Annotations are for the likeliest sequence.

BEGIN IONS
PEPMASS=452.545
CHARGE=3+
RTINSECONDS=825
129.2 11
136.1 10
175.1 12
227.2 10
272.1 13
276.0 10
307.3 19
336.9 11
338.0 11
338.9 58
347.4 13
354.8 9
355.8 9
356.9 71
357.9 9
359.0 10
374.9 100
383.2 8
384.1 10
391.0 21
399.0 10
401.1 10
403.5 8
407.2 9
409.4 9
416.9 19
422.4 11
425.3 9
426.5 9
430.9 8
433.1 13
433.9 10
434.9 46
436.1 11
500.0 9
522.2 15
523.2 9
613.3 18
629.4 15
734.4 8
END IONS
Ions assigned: 307.3 [y5^2+], 613.3 [y5], 629.4 [b5], 272.1 [y2], 175.1 [y1], 401.1 [y3 or b3], 384.1 [b3-NH3 or y3-NH3], 383.2 [b3-H2O or y3-H2O]
Top hit: ERDVENPDEPR (0.99)
Mods: none
Elemental formula: C54H86N18O23
Calculated monoisotopic mass: 1354.6113 Da
Matched intensity: 15%
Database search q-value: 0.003
Source protein: Rab3 GTPase-activating protein non-catalytic subunit (Rab3gap2, Q8BMG7)
Protein's organism: Mus musculus
Measured neutral mass: 1354.613 Da

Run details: The material is from Mus musculus. Recorded for this sample: strain: C57BL/6J; material: sciatic nerve myelin fraction (pooled nerves); extract: myelin isolated by sucrose gradient ultracentrifugation. Enzyme: trypsin. Tandem mass spectra were obtained on Orbitrap Fusion Lumos by means of HCD fragmentation. Expect fragment mass errors of up to 0.5 m/z.